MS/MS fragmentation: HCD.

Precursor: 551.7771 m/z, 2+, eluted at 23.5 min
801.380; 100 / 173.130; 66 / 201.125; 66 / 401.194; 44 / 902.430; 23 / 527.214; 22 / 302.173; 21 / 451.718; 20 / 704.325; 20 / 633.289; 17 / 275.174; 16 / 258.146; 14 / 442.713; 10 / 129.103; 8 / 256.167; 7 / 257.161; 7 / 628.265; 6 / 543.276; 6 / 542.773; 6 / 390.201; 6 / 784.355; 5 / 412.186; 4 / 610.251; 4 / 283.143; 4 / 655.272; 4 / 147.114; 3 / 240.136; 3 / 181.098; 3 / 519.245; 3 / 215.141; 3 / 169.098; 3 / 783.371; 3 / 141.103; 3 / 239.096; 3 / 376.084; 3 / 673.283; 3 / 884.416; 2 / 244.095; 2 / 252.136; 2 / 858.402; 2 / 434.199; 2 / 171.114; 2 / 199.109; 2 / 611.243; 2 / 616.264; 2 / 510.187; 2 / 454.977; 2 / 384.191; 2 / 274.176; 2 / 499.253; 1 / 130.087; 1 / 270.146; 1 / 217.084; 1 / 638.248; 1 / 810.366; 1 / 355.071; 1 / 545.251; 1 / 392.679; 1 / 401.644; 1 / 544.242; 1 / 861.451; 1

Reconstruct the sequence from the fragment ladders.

The precursor has m/z 551.7771 and charge 2+, which gives a neutral mass of 1101.540 Da.

y-ion series, C-terminus onward, starting at 19.018 (water plus a proton):
y1 147.114: +128.096 = K
y2 275.174: +128.060 = Q
y3 390.201: +115.027 = D
y4 519.245: +129.044 = E
y5 633.289: +114.044 = N
y6 704.325: +71.036 = A
y7 801.380: +97.055 = P
y8 902.430: +101.050 = T
What remains between the final y ion and the whole peptide (MH+)? 200.12 = a gap, perhaps L/I + S, or T + V

b series, read from the N-terminus, starting from a proton (1.007):
b2 201.125: +200.118 = a gap, perhaps L/I + S, or T + V
b3 302.173: +101.048 = T

These steps get as far as [gap 200.118]TPANEDQK, leaving the gaps open.

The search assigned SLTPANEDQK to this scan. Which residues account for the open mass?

200.118 Da is SL, whose residues add up to 200.116.
Total: 1101.530 Da calculated, 1101.540 Da from the precursor.

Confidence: confident, 99%
Assignments:
| m/z | ion |
|---|---|
| 129.10 | y_1-H2O |
| 130.09 | y_1-NH3 |
| 141.10 | internal-PA-CO |
| 147.11 | y_1 |
| 169.10 | internal-PA |
| 171.11 | internal-TP-CO |
| 173.13 | a_2 |
| 181.10 | internal-TP-H2O |
| 199.11 | internal-TP |
| 201.13 | b_2 |
| 215.14 | internal-LT |
| 244.10 | internal-NE |
| 252.14 | internal-TPA-H2O |
| 257.16 | y_2-H2O |
| 258.15 | y_2-NH3 |
| 270.15 | internal-TPA |
| 274.18 | a_3 |
| 275.17 | y_2 |
| 283.14 | internal-PAN |
| 302.17 | b_3 |
| 384.19 | internal-TPAN |
| 390.20 | y_3 |
| 392.68 | y_7-NH3²⁺ |
| 401.19 | y_7²⁺ |
| 412.19 | internal-PANE |
| 442.71 | y_8-H2O²⁺ |
| 451.72 | y_8²⁺ |
| 499.25 | y_9-H2O²⁺ |
| 519.25 | y_4 |
| 527.21 | internal-PANED |
| 542.77 | precursor-H2O²⁺ |
| 543.28 | precursor-H2O²⁺ isotope |
| 616.26 | y_5-NH3 |
| 633.29 | y_5 |
| 655.27 | internal-PANEDQ |
| 704.33 | y_6 |
| 783.37 | y_7-H2O |
| 784.36 | y_7-NH3 |
| 801.38 | y_7 |
| 810.37 | b_8-H2O |
| 884.42 | y_8-H2O |
| 902.43 | y_8 |